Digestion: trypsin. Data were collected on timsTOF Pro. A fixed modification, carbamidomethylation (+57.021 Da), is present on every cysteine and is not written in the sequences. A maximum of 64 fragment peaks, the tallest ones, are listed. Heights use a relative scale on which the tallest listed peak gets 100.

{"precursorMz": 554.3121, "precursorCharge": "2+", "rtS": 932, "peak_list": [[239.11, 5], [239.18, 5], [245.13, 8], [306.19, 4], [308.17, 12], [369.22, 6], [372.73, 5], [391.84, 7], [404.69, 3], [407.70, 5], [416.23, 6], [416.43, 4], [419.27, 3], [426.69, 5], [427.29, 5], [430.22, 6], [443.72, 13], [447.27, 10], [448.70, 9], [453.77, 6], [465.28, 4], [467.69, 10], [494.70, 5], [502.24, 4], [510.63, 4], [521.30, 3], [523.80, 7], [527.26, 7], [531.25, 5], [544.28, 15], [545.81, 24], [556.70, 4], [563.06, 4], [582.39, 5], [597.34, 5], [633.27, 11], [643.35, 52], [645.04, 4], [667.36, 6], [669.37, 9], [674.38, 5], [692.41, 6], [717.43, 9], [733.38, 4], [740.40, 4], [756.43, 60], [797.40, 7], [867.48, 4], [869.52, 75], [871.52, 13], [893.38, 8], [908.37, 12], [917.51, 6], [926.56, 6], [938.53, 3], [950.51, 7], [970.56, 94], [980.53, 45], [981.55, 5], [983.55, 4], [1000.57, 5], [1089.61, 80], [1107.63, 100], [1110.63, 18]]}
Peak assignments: y4 at 416.23; y5 at 544.28; y6 at 643.35; y7 at 756.43; y8 at 869.52; y9 at 970.56; b2 at 239.11; b4 at 465.28; b6 at 692.41; y2-NH3 at 245.13; y5-NH3 at 527.26; b4-H2O at 447.27; precursor-NH3++ at 545.81; precursor at 1107.63; internal TIIV at 427.29
Shortlist:
1) HTIIVQPGSR [99%]
Modified residues: none; Chemical formula: C48H82N16O14; Calculated mass: 1106.6196 Da; Explained intensity: 52%; Bonds covered: 6 of 9; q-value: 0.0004; Order taken from the database: P7-R10